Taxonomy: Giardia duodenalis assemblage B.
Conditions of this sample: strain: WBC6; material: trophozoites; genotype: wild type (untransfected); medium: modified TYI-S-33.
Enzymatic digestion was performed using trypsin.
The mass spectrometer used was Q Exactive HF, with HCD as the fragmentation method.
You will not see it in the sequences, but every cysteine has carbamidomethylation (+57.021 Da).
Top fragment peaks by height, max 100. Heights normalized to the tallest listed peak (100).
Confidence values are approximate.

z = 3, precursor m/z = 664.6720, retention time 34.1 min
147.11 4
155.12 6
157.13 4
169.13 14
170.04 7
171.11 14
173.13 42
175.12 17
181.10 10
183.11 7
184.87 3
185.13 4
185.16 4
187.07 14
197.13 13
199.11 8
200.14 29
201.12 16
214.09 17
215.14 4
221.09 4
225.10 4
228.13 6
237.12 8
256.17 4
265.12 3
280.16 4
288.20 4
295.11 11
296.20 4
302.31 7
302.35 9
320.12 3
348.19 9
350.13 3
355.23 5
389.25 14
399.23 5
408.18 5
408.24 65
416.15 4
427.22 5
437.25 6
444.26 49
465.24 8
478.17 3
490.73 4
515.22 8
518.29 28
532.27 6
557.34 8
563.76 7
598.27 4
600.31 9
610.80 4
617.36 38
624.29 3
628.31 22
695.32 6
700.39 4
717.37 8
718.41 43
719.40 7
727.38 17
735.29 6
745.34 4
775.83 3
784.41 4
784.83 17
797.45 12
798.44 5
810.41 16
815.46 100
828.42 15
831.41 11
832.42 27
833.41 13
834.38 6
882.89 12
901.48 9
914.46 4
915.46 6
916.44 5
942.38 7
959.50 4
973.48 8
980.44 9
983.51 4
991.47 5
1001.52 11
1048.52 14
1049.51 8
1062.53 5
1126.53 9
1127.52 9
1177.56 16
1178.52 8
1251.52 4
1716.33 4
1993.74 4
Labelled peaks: 175.12 y1, 288.20 y2, 389.25 y3, 518.29 y4, 617.36 y5, 718.41 y6, 815.46 y7, 408.24 y7++, 1001.52 y9, 465.24 b4, 628.31 b5, 727.38 b6, 828.42 b7, 1048.52 b9, 1177.56 b10, 797.45 y7-H2O, 798.44 y7-NH3, 399.23 y7-H2O++, 983.51 y9-H2O, 810.41 b7-H2O, 973.48 b8-H2O, 185.16 a2, 437.25 a4, 600.31 a5, 171.11 internal PT-CO, 181.10 internal PT-H2O, 187.07 internal GE, 197.13 internal TI-H2O, 199.11 internal PT, 215.14 internal TI, 221.09 internal YG, 237.12 internal TY-CO, 265.12 internal TY, 350.13 internal YGE, 416.15 internal DHY, 515.22 internal VDHY
Matches: {"IVDHYVTYGEPTVETIR": 0.99}
Formula: C90H138N22O29
Calculated mass: 1991.0000 Da
Bonds covered: 13 of 16
Protein: LSU ribosomal protein L7 (QR46_0453, A0A132NZG5)
Protein's organism: Giardia duodenalis
Likely co-fragmented peptide: SIFM(ox)NCLPATR (2+, m/z 663.32): 201.12 b2, 348.19 b3, 444.26 y4, 557.34 y5, 717.37 y6, 831.41 y7